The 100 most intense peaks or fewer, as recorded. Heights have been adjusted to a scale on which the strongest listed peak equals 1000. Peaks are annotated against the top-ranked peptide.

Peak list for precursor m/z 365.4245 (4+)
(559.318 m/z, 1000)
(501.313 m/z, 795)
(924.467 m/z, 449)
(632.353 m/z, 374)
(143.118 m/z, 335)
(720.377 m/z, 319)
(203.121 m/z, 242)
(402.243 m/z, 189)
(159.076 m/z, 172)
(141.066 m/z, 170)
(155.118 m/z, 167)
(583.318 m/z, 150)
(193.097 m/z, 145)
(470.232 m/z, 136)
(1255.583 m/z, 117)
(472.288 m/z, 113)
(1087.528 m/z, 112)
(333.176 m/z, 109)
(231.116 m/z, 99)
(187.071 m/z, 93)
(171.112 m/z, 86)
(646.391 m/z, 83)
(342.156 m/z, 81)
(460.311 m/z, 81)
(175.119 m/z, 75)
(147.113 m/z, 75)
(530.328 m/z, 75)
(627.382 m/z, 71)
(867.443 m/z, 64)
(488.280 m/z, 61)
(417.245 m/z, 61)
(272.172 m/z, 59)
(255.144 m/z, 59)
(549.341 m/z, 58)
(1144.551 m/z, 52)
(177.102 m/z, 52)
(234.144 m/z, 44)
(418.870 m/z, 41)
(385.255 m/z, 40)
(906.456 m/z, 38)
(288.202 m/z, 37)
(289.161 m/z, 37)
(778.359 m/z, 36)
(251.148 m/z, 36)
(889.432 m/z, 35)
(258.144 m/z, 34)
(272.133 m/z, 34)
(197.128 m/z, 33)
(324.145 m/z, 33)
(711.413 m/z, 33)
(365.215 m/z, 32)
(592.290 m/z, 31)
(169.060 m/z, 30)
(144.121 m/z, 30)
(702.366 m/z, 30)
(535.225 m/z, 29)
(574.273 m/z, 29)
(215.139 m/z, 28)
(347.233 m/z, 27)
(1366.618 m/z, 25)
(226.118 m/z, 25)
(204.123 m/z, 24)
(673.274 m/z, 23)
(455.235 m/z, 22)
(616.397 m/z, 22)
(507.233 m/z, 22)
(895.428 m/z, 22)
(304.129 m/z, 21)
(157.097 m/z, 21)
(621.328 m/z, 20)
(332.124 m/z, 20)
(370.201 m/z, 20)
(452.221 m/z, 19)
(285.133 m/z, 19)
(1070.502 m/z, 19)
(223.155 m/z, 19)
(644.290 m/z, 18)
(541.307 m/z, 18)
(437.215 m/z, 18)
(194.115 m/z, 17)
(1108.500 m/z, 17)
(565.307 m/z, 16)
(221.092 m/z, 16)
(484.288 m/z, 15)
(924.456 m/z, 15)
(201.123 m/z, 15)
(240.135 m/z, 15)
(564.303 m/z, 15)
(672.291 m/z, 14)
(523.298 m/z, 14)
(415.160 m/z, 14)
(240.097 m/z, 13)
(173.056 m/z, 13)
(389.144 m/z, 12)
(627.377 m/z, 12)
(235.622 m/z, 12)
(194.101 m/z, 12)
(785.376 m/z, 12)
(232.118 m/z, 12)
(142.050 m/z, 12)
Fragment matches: y1 at 147.11, y3 at 333.18, y4 at 470.23, y4^2 at 235.62, y5 at 583.32, y6 at 720.38, y7 at 867.44, y8 at 924.47, y9 at 1087.53, y10 at 1144.55, b2 at 187.07, y2-H2O at 258.14, y4-H2O at 452.22, y5-H2O at 565.31, y6-H2O at 702.37, y8-H2O at 906.46, y9-NH3 at 1070.50, y11-NH3 at 1255.58, b2-H2O at 169.06, b10-H2O at 1108.50, a2 at 159.08, internal GFH at 342.16, internal LHGE at 437.22, internal GFHL at 455.24
Putative peptide: GEQGYGFHLHGEK, secure, 99%
Elemental formula: C65H91N19O20
Explained intensity: 28%
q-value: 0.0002
Source protein: Na(+)/H(+) exchange regulatory cofactor NHE-RF2 (NHERF2, Q15599)
Order not fixed by the main ion series: G1-E2, G11-E12

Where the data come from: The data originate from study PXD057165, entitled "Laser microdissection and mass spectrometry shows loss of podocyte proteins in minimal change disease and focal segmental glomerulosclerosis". The sample was sourced from Homo sapiens. Conditions of this sample: material: kidney glomeruli (laser-microdissected, FFPE biopsy); clinical group: membranous nephropathy. Digest: trypsin. The experiment used Q Exactive as its mass spectrometer.